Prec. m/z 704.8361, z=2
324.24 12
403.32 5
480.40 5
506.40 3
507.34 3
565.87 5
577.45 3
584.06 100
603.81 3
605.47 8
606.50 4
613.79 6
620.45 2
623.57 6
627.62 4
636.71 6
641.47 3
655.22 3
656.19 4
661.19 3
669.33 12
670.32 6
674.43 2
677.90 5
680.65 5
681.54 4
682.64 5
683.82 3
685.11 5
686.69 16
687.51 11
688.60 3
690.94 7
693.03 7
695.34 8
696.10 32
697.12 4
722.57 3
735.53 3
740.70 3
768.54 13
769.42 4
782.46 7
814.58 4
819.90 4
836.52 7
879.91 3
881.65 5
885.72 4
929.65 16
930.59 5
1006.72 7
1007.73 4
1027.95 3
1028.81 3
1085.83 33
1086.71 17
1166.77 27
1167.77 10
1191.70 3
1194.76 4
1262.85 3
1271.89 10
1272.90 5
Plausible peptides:
1. HWGVFTYDGQAK - 99%
Modifications: none
Calculated mass: 1407.6571 Da
Error: +0.4 ppm
Backbone bonds with an ion: 8 of 11
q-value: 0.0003
Observed mass: 1407.658 Da
Fragment ions: b2 (324.24), y4 (403.32), b4 (480.40), prec-18^2 (696.10), y7 (782.46), y8 (929.65), y8 iso1 (930.59), b8 (1006.72), b8 iso1 (1007.73), y9 (1028.81), y10 (1085.83), y10 iso1 (1086.71), b10 (1191.70), b11 (1262.85), y11 (1271.89), y11 iso1 (1272.90)

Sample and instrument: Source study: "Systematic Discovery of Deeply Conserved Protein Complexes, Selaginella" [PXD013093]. The sample was taken from Selaginella moellendorffii. The sample: run type: fraction series; material: green tissue; extract: native protein extract, size exclusion chromatography; fraction: SEC fraction 30. The proteins had been digested by trypsin. Instrument = Orbitrap Fusion Lumos. Low-resolution MS/MS; allow 0.5 m/z on fragment masses.